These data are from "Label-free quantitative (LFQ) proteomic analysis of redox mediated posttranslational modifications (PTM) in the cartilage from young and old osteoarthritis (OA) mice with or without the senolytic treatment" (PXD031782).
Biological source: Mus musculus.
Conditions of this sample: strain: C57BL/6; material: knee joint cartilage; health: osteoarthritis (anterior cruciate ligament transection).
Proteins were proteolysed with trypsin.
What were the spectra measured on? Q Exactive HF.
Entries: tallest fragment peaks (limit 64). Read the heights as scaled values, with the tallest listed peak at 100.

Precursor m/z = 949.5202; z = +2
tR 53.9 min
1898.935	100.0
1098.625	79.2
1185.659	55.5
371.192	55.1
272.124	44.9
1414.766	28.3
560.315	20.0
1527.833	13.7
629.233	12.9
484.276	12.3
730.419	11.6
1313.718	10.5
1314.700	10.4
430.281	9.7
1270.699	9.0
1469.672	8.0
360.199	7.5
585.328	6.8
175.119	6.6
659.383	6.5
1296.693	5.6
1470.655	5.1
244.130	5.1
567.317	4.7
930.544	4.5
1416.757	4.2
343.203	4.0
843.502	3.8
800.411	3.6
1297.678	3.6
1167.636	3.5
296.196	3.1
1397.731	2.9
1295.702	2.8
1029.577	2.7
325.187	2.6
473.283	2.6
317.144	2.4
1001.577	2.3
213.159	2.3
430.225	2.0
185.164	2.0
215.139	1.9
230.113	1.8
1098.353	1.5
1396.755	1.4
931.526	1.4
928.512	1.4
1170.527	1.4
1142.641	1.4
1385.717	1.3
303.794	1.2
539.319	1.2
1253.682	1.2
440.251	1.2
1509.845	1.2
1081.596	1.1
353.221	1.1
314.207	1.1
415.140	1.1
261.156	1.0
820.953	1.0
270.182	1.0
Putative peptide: [Carbamyl]-DIVLTQSPASLAVSLGQR, strong, 85%
Modifications: carbamylation on the N-terminus; Formula: C81H140N24O28; Theoretical neutral mass: 1897.0269 Da; Error: -0.5 ppm; Explained intensity: 66%
Assignments:
1898.935	100.0 (none)
1098.625	79.2 (y11)
1185.659	55.5 (y12)
371.192	55.1 (b3)
272.124	44.9 (b2)
1414.766	28.3 (y14)
560.315	20.0 (y5)
1527.833	13.7 (none)
629.233	12.9 (none)
484.276	12.3 (b4)
730.419	11.6 (y7)
1313.718	10.5 (y13)
1314.700	10.4 (none)
430.281	9.7 (none)
1270.699	9.0 (none)
1469.672	8.0 (none)
360.199	7.5 (y3)
585.328	6.8 (b5)
175.119	6.6 (y1)
659.383	6.5 (y6)
1296.693	5.6 (y13-17)
1470.655	5.1 (none)
244.130	5.1 (a2)
567.317	4.7 (b5-18)
930.544	4.5 (y9)
1416.757	4.2 (none)
343.203	4.0 (none)
843.502	3.8 (y8)
800.411	3.6 (b7)
1297.678	3.6 (none)
1167.636	3.5 (none)
296.196	3.1 (internal-VLT-18)
1397.731	2.9 (y14-17)
1295.702	2.8 (y13-18)
1029.577	2.7 (none)
325.187	2.6 (none)
473.283	2.6 (y4)
317.144	2.4 (internal-TQS)
1001.577	2.3 (y10)
213.159	2.3 (internal-IV)
430.225	2.0 (none)
185.164	2.0 (internal-IV-28)
215.139	1.9 (internal-LT)
230.113	1.8 (internal-TQ)
1098.353	1.5 (none)
1396.755	1.4 (y14-18)
931.526	1.4 (none)
928.512	1.4 (none)
1170.527	1.4 (none)
1142.641	1.4 (none)
1385.717	1.3 (none)
303.794	1.2 (none)
539.319	1.2 (internal-PASLAV)
1253.682	1.2 (none)
440.251	1.2 (internal-PASLA)
1509.845	1.2 (y15-18)
1081.596	1.1 (y11-17)
353.221	1.1 (none)
314.207	1.1 (internal-VLT)
415.140	1.1 (none)
261.156	1.0 (none)
820.953	1.0 (none)
270.182	1.0 (none)